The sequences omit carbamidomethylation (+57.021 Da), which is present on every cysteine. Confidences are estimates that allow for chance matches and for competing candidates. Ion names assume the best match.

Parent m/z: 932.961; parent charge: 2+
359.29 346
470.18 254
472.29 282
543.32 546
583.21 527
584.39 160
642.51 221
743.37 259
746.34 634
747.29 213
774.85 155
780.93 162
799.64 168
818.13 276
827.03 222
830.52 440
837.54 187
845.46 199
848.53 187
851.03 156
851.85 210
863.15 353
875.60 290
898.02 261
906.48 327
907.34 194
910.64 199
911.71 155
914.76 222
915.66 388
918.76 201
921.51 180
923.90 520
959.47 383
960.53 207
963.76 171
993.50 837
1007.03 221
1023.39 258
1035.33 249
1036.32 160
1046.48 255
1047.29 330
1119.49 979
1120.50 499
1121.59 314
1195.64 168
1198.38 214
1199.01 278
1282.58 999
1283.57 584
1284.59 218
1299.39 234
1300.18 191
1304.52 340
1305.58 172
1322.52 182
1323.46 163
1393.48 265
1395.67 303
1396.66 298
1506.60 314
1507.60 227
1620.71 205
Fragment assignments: 359.29 = y3; 472.29 = y4; 543.32 = y5; 642.51 = y6; 743.37 = y7; 830.52 = y8; 959.47 = y9; 1119.49 = y10; 1282.58 = y11; 1395.67 = y12; 827.03 = y14(2+); 875.60 = y15(2+); 470.18 = b4; 583.21 = b5; 746.34 = b6; 906.48 = b7; 1035.33 = b8; 1322.52 = b11; 1393.48 = b12; 1506.60 = b13; 1304.52 = b11-H2O; 923.90 = precursor-H2O(2+); 584.39 = b5+i; 747.29 = b6+i; 907.34 = b7+i; 960.53 = y9+i; 1036.32 = b8+i; 1120.50 = y10+i; 1283.57 = y11+i; 1305.58 = b11-H2O+i; 1323.46 = b11+i; 1396.66 = y12+i; 1507.60 = b13+i
Interpretation: DPQELYCESTVAIIAR (99%)
Mods: only the fixed ones | Elemental formula: C80H129N21O28S | Calculated mass: 1863.9037 Da | Explained intensity: 61% | Backbone bonds with an ion: 12 of 15 | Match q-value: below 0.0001 | Neutral mass: 1863.907 Da

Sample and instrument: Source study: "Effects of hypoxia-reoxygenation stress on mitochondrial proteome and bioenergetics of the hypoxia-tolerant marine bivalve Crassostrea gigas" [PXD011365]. Species: Magallana gigas. Sample conditions: material: gill mitochondria; extract: phosphoprotein-enriched mitochondrial proteins. The proteins had been digested by trypsin. Fragment tolerance: 0.5 m/z.